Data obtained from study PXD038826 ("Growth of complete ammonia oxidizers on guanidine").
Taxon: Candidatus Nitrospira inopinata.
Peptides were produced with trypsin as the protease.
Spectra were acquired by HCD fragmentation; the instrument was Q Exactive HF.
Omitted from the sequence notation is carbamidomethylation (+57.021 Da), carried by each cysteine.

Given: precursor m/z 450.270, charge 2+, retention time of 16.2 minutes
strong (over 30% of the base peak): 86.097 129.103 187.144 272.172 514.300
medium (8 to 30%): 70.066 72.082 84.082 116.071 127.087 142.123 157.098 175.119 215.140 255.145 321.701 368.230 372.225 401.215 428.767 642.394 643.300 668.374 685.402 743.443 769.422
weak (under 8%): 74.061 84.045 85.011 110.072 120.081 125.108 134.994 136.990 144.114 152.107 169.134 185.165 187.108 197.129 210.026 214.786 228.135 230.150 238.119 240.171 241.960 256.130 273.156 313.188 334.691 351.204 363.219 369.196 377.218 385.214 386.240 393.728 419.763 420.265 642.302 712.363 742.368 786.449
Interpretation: LTK[+43.0058]IEPR
Reliability: 90%
Modified residues: carbamylation on K3
Chemical formula: C39H70N12O12
From protein: Histone deacetylase domain-containing protein (NITINOP_3275, A0A0S4KV17)
Location: 44-50
Order not shown by the fragments: none
Fragment assignments: 70.07: imm(P), 74.06: imm(T), 84.05: imm(E-H2O), 86.10: imm(L/I), 175.12: y1, 187.14: a2, 197.13: b2-H2O, 215.14: b2, 255.15: y2-NH3, 272.17: y2, 273.16: internal TK[+43.0058], 334.69: y5-NH3++, 368.23: b3-H2O, 385.21: y6-NH3++, 386.24: b3, 393.73: y6++, 401.22: y3, 514.30: y4, 668.37: y5-NH3, 685.40: y5, 769.42: y6-NH3, 786.45: y6